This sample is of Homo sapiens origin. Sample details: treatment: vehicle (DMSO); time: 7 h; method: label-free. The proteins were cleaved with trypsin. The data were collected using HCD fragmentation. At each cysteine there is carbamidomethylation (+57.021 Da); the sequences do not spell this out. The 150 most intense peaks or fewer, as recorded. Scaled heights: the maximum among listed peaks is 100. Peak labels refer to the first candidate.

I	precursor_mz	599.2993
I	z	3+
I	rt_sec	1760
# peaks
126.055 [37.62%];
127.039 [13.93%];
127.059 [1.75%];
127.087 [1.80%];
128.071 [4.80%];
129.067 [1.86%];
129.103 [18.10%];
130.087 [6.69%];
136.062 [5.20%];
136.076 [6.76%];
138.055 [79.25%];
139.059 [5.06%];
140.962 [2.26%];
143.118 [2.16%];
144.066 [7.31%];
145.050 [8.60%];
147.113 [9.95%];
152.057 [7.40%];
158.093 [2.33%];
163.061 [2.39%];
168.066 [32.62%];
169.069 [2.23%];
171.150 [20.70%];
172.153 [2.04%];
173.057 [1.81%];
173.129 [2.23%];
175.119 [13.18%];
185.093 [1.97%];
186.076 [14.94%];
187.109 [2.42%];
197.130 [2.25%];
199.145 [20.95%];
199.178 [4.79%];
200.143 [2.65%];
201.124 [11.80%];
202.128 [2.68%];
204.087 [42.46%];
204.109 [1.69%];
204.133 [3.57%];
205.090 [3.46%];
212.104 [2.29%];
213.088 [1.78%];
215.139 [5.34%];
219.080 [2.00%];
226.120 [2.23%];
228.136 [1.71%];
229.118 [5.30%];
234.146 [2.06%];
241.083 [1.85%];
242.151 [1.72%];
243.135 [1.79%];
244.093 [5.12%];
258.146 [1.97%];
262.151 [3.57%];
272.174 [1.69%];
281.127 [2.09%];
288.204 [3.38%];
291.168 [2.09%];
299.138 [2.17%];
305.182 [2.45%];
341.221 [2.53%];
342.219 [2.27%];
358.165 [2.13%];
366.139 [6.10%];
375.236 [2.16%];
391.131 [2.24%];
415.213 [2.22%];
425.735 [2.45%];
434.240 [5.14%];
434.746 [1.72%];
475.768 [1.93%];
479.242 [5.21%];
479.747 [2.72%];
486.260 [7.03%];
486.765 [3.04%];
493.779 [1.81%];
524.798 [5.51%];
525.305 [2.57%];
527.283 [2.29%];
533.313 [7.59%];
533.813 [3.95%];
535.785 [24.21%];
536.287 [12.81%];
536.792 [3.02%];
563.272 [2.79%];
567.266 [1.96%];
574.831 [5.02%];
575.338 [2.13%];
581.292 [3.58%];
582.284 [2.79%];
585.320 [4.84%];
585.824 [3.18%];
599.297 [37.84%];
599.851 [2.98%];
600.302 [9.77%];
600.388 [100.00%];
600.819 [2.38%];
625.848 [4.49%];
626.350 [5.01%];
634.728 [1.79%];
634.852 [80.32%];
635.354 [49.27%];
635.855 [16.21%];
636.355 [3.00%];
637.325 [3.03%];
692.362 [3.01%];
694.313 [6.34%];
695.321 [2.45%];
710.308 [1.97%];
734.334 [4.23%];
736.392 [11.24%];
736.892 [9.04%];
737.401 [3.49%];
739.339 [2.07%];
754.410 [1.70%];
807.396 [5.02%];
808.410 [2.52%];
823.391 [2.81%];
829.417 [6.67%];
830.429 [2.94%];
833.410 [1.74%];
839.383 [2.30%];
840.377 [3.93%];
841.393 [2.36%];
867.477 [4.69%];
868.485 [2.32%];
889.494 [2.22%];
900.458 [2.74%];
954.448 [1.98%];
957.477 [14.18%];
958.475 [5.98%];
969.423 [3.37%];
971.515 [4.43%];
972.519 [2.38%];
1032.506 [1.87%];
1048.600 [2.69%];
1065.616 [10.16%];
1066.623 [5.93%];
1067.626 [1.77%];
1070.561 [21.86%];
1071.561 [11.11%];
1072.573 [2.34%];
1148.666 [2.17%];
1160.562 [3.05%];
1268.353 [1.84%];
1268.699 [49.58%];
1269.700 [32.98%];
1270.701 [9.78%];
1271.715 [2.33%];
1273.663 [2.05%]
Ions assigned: 175.119 y1, 262.151 y2, 375.236 y3, 867.477 y8, 434.240 y8²⁺, 199.145 b2, 158.093 y1-NH3, 736.392 y7-H2O, 425.735 y8-NH3²⁺, 171.150 a2, 138.055 HexNAc fragment, 144.066 HexNAc fragment, 168.066 HexNAc-2H2O, 186.076 HexNAc-H2O, 204.087 HexNAc, 366.139 HexHexNAc, 533.313 Y0²⁺, 634.852 Y1²⁺, 1065.616 Y0, 1268.699 Y1, 599.297 precursor³⁺, 129.067 internal GA, 173.129 internal LS-CO, 201.124 internal LS, 228.136 internal NL, 242.151 internal LGA, 341.221 internal VLGA, 139.059 HexNAc fragment M+1, 169.069 HexNAc-2H2O M+1, 172.153 a2 M+1, 202.128 internal LS M+1, 205.090 HexNAc M+1, 434.746 y8²⁺ M+1, 533.813 Y0²⁺ M+1, 635.354 Y1²⁺ M+1, 635.855 Y1²⁺ M+2, 636.355 Y1²⁺ M+3, 737.401 y7-H2O M+1, 868.485 y8 M+1, 1066.623 Y0 M+1, 1067.626 Y0 M+2, 1269.700 Y1 M+1, 1270.701 Y1 M+2, 1271.715 Y1 M+3
Call: VVLGAHN(+730.26)LSR, 90%
Calculated monoisotopic mass: 1794.8735 Da | Backbone bonds with an ion: 4 of 9 | Source protein: Neutrophil elastase (ELANE, P08246) | Location: 82-91 | Taxon: Homo sapiens | Observed mass: 1794.876 Da | Order not fixed by the main ion series: L3-N7